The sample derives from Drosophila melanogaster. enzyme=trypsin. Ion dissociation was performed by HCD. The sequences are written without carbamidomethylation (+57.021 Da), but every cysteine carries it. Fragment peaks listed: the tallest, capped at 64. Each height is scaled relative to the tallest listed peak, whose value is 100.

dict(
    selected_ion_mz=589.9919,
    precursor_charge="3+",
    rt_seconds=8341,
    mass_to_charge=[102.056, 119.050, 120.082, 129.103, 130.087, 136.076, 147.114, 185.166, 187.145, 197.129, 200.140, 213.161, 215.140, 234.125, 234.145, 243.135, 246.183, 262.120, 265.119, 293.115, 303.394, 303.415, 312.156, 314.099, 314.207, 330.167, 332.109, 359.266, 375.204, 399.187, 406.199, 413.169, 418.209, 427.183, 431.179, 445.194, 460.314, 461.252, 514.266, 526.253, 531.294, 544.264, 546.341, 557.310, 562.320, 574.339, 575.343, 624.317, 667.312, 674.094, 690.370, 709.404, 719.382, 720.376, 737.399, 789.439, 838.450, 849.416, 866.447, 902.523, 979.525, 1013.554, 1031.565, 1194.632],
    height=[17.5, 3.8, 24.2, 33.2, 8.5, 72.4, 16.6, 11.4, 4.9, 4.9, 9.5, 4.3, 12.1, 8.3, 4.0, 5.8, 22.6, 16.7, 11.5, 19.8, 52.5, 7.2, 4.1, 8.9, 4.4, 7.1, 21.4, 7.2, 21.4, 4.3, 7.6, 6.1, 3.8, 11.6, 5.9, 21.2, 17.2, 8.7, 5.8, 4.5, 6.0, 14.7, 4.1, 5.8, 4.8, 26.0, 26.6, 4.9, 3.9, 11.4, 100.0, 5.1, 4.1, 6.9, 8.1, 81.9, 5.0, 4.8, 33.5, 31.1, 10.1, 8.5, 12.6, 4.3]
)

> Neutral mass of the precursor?
A neutral mass of 1766.954 Da follows from (m/z − 1.00728) × 3.

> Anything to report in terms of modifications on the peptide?
No reportable modification.

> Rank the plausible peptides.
{"AKNFIYELVDDTLVK": 0.99}

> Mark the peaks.
y6 = 690.370; y7 = 789.439; Imm-Y = 136.076; b7 = 866.447; y1-H2O = 129.103; y8 = 902.523; y5 = 575.343; b5 = 574.339; Imm-F = 120.082; y2 = 246.183; int DDT = 332.109; int NFI = 375.204; int DDTL = 445.194; int YE = 293.115; Imm-E = 102.056; y4 = 460.314; int NF = 262.120; y1 = 147.114; y9 = 1031.565; int TL = 215.140; int YE-CO = 265.119; int LV-CO = 185.166; b8 = 979.525; b2 = 200.140; int DDT-H2O = 314.099; b4 = 461.252; y1-NH3 = 130.087; y9-H2O = 1013.554; int NF-CO = 234.125; b6 = 737.399; int IYE = 406.199; y3 = 359.266; int DTL = 330.167; b6-NH3 = 720.376; b9-NH3++ = 531.294; int VDDT = 431.179; int EL = 243.135; b5-NH3 = 557.310; a6 = 709.404; a7 = 838.450; int TL-CO = 187.145; int TL-H2O = 197.129; b7-NH3 = 849.416; int TLV = 314.207; int LV = 213.161; y10 = 1194.632; int DTL-H2O = 312.156; a5 = 546.341

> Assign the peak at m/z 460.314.
For m/z 460.314, the assignment is y4: the last 4 residues (TLVK), charge 1+.

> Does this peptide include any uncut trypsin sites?
The enzyme failed to cut after K2, giving a count of 1.